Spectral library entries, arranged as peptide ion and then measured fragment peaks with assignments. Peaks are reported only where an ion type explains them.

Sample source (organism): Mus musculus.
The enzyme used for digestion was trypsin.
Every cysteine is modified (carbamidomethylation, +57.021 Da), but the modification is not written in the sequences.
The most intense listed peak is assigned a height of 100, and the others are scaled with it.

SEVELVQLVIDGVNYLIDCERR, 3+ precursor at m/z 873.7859
  m/z:136.076; rel_int:7; assignment:imm(Y)
  m/z:175.119; rel_int:15; assignment:y1
  m/z:185.165; rel_int:8; assignment:int(LV-CO)
  m/z:189.087; rel_int:17; assignment:a2
  m/z:213.159; rel_int:8; assignment:int(LV)
  m/z:217.082; rel_int:72; assignment:b2
  m/z:228.134; rel_int:8; assignment:int(VQ)
  m/z:229.118; rel_int:20; assignment:int(EV)
  m/z:242.149; rel_int:8; assignment:int(QL)
  m/z:243.133; rel_int:7; assignment:int(EL)
  m/z:298.139; rel_int:8; assignment:b3-H2O
  m/z:316.150; rel_int:29; assignment:b3
  m/z:331.219; rel_int:11; assignment:y2
  m/z:341.218; rel_int:16; assignment:int(LVQ)
  m/z:342.204; rel_int:15; assignment:int(VEL)
  m/z:427.184; rel_int:11; assignment:b4-H2O
  m/z:445.191; rel_int:30; assignment:b4
  m/z:540.268; rel_int:13; assignment:b5-H2O
  m/z:558.275; rel_int:20; assignment:b5
  m/z:620.292; rel_int:33; assignment:y4
  m/z:657.344; rel_int:7; assignment:b6
  m/z:697.845; rel_int:100; assignment:y11++
  m/z:755.357; rel_int:18; assignment:y12++
  m/z:811.902; rel_int:29; assignment:y13++
  m/z:861.433; rel_int:59; assignment:y14++
  m/z:917.977; rel_int:51; assignment:y15++
  m/z:973.001; rel_int:13; assignment:y16-H2O++
  m/z:973.495; rel_int:39; assignment:y16-NH3++
  m/z:982.006; rel_int:78; assignment:y16++
  m/z:1031.539; rel_int:76; assignment:y17++
  m/z:1079.565; rel_int:8; assignment:y18-NH3++
  m/z:1088.091; rel_int:33; assignment:y18++
  m/z:1144.093; rel_int:11; assignment:y19-NH3++
  m/z:1202.144; rel_int:13; assignment:y20++
  m/z:1394.679; rel_int:8; assignment:y11
Confidence: 0.99

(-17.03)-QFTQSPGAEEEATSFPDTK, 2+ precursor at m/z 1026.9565
  m/z:129.102; rel_int:7; assignment:y1-H2O
  m/z:198.087; rel_int:10; assignment:int(QS-H2O)
  m/z:212.103; rel_int:10; assignment:int(TQ-H2O)
  m/z:216.098; rel_int:10; assignment:int(QS)
  m/z:226.119; rel_int:7; assignment:int(PGA)
  m/z:230.113; rel_int:21; assignment:int(TQ)
  m/z:248.160; rel_int:39; assignment:y2
  m/z:317.145; rel_int:10; assignment:int(TQS)
  m/z:342.144; rel_int:12; assignment:b3-H2O
  m/z:355.160; rel_int:22; assignment:int(PGAE)
  m/z:359.171; rel_int:13; assignment:int(FTQ-H2O)
  m/z:360.155; rel_int:19; assignment:b3
  m/z:377.182; rel_int:7; assignment:int(FTQ)
  m/z:460.239; rel_int:100; assignment:y4
  m/z:470.203; rel_int:17; assignment:b4-H2O
  m/z:484.203; rel_int:14; assignment:int(PGAEE)
  m/z:488.213; rel_int:7; assignment:b4
  m/z:557.235; rel_int:15; assignment:b5-H2O
  m/z:575.245; rel_int:38; assignment:b5
  m/z:607.308; rel_int:21; assignment:y5
  m/z:613.245; rel_int:16; assignment:int(PGAEEE)
  m/z:694.342; rel_int:20; assignment:y6
  m/z:739.835; rel_int:46; assignment:y14++
  m/z:783.344; rel_int:9; assignment:y15++
  m/z:795.387; rel_int:18; assignment:y7
  m/z:866.422; rel_int:17; assignment:y8
  m/z:995.466; rel_int:12; assignment:y9
  m/z:1124.510; rel_int:14; assignment:y10
  m/z:1253.546; rel_int:16; assignment:y11
  m/z:1381.613; rel_int:11; assignment:y13
  m/z:1478.661; rel_int:63; assignment:y14
  m/z:1565.694; rel_int:9; assignment:y15
Confidence: 0.99